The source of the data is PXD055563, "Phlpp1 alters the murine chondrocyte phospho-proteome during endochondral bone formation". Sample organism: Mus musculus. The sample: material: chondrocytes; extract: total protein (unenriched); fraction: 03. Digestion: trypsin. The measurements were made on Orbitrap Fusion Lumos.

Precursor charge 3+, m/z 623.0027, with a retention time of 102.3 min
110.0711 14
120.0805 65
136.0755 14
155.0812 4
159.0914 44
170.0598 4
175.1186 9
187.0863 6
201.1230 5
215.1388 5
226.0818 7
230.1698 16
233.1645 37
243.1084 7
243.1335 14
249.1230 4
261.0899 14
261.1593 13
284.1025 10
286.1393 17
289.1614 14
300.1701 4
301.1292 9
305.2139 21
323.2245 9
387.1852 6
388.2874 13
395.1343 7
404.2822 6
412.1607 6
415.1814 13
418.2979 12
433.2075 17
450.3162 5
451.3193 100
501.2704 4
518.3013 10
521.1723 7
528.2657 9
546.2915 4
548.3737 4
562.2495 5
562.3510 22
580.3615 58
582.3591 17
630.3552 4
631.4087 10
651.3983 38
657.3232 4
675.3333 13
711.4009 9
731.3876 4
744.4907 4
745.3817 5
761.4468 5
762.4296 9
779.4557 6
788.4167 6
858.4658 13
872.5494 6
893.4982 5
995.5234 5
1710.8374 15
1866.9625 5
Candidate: FLGDIEIWNQAEK[+304.2071] - confident
Formula: C80[13C]7H132N18[15N]2O25 | Mass error: +0.8 ppm | Explained intensity: 63% | Bonds covered: 10 of 12 | Protein match: Threonine--tRNA ligase 1, cytoplasmic (Tars1, Q9D0R2) | Position in protein: 504-516 | Precursor neutral mass: 1865.986 Da
Identified fragments: 451.3193 = y1 | 580.3615 = y2 | 651.3983 = y3 | 779.4557 = y4 | 893.4982 = y5 | 261.1593 = b2 | 433.2075 = b4 | 546.2915 = b5 | 675.3333 = b6 | 788.4167 = b7 | 562.3510 = y2-H2O | 761.4468 = y4-H2O | 762.4296 = y4-NH3 | 300.1701 = b3-H2O | 657.3232 = b6-H2O | 233.1645 = a2 | 215.1388 = IE-CO internal | 243.1084 = NQ internal | 243.1335 = IE internal | 286.1393 = LGD internal | 301.1292 = WN internal | 415.1814 = GDIE internal | 120.0805 = immonium F | 159.0914 = immonium W | 305.2139 = cleaved tag